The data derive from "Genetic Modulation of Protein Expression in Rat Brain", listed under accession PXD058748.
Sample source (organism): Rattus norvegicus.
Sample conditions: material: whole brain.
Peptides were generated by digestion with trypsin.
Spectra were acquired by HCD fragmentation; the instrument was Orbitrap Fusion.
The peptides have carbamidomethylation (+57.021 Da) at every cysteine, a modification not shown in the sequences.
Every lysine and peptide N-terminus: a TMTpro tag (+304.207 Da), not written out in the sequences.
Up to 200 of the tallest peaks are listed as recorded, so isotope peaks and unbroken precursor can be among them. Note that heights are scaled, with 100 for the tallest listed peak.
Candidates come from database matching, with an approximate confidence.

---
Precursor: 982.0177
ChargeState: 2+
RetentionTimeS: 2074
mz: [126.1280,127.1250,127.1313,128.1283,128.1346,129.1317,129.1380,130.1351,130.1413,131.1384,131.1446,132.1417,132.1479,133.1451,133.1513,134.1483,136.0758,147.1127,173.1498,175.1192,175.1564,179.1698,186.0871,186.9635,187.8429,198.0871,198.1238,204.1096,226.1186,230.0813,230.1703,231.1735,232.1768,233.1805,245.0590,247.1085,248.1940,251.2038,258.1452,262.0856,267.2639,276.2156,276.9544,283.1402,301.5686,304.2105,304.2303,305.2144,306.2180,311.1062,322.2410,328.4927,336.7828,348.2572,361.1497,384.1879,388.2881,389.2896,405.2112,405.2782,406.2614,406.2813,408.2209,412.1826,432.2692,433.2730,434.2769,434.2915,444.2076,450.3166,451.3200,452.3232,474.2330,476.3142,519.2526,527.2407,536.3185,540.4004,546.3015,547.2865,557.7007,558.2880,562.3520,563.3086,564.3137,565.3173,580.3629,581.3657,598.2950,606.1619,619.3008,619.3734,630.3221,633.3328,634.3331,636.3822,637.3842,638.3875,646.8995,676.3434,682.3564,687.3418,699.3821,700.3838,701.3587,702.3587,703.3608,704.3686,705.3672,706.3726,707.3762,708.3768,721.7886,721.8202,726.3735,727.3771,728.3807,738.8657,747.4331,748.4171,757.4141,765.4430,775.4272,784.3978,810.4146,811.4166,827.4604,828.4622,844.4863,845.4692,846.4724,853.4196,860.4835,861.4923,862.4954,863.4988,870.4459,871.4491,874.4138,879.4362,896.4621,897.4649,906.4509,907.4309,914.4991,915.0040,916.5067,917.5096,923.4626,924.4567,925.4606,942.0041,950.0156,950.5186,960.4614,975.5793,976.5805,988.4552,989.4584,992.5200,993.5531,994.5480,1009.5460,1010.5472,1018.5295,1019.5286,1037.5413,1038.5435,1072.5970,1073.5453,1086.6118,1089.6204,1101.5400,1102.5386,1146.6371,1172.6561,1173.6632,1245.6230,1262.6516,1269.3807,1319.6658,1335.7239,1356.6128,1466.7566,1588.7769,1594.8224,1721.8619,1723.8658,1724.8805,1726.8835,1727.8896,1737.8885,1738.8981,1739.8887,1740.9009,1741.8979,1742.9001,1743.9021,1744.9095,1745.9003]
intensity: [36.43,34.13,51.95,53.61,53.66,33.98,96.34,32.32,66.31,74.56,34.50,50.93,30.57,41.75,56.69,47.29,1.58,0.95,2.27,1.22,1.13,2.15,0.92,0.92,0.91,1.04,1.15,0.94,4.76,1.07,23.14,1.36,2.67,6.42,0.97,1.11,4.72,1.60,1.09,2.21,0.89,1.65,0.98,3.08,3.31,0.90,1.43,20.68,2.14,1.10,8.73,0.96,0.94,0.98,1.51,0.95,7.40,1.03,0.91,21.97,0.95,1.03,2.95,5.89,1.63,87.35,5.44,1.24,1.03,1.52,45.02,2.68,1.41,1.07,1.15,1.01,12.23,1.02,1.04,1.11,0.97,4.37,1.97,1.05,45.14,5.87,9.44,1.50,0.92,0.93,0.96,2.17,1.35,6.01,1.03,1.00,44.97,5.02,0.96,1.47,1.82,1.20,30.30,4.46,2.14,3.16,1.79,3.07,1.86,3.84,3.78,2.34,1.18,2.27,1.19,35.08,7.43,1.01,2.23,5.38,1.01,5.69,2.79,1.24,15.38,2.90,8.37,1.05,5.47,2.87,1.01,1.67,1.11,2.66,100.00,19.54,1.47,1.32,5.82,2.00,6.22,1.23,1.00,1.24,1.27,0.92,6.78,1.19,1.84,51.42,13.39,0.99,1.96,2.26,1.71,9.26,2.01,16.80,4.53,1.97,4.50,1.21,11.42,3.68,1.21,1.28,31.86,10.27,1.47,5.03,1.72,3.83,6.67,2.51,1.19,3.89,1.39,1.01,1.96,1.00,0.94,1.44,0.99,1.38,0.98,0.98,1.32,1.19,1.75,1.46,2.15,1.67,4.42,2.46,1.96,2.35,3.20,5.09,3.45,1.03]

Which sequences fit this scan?
QMYM[Oxidation]NLPQGEK (confident, 99%)

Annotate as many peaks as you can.
126.1280 [reporter ion]; 127.1250 [reporter ion]; 127.1313 [reporter ion]; 128.1283 [reporter ion]; 128.1346 [reporter ion]; 129.1317 [reporter ion]; 129.1380 [reporter ion]; 130.1351 [reporter ion]; 130.1413 [reporter ion]; 131.1384 [reporter ion]; 131.1446 [reporter ion]; 132.1417 [reporter ion]; 132.1479 [reporter ion]; 133.1451 [reporter ion]; 133.1513 [reporter ion]; 134.1483 [reporter ion]; 136.0758 [immonium Y]; 186.0871 [int QG]; 198.1238 [int PQ-CO]; 226.1186 [int PQ]; 262.0856 [int M[Oxidation]N]; 283.1402 [int PQG]; 305.2144 [cleaved tag]; 306.2180 [cleaved tag 13C]; 311.1062 [int YM[Oxidation]]; 405.2782 [a1]; 406.2813 [a1 13C]; 412.1826 [int PQGE]; 433.2730 [b1]; 434.2769 [b1 13C]; 434.2915 [y1-NH3]; 451.3200 [y1]; 452.3232 [y1 13C]; 536.3185 [a2]; 546.3015 [b2-H2O]; 547.2865 [b2-NH3]; 562.3520 [y2-H2O]; 564.3137 [b2]; 565.3173 [b2 13C]; 580.3629 [y2]; 581.3657 [y2 13C]; 619.3734 [y3-H2O]; 637.3842 [y3]; 638.3875 [y3 13C]; 699.3821 [a3]; 700.3838 [a3 13C]; 727.3771 [b3]; 728.3807 [b3 13C]; 747.4331 [y4-H2O]; 748.4171 [y4-NH3]; 765.4430 [y4]; 810.4146 [b4-CH4SO]; 811.4166 [b4-CH4SO 13C]; 844.4863 [y5-H2O]; 845.4692 [y5-NH3]; 846.4724 [y5-NH3 13C]; 862.4954 [y5]; 863.4988 [y5 13C]; 874.4138 [b4]; 924.4567 [b5-CH4SO]; 925.4606 [b5-CH4SO 13C]; 950.0156 [p-CH4SO++]; 950.5186 [p-CH4SO++ 13C]; 960.4614 [a5]; 975.5793 [y6]; 976.5805 [y6 13C]; 988.4552 [b5]; 989.4584 [b5 13C]; 1037.5413 [b6-CH4SO]; 1038.5435 [b6-CH4SO 13C]; 1072.5970 [y7-NH3]; 1073.5453 [a6]; 1089.6204 [y7]; 1101.5400 [b6]; 1102.5386 [b6 13C]; 1172.6561 [y8-CH4SO]; 1173.6632 [y8-CH4SO 13C]; 1262.6516 [b8-CH4SO]; 1319.6658 [b9-CH4SO]; 1335.7239 [y9-CH4SO]; 1466.7566 [y10-CH4SO]

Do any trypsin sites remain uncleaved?
No missed sites.